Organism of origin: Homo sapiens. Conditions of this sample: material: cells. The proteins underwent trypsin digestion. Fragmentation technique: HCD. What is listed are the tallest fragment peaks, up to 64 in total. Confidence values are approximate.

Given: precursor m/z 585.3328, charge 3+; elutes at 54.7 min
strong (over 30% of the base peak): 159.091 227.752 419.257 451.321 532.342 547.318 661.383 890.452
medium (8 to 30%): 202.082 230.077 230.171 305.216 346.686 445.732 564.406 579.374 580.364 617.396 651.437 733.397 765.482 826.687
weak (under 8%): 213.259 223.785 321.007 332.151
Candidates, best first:
- (+304.21)-NLENDVNSLK(+304.21) (90%)
Modified residues: a TMTpro tag on the N-terminus and a TMTpro tag on K10
Precursor error: -5.8 ppm
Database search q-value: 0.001
From protein: Rho-associated protein kinase 2 (ROCK2, O75116)
Order not shown by the fragments: N4-D5
Annotation:
451.321	y1
564.406	y2
651.437	y3
765.482	y4
547.318	y7^2+
419.257	b1
532.342	b2
661.383	b3
890.452	b5
202.082	int(NS)
230.077	int(ND)
305.216	cleaved tag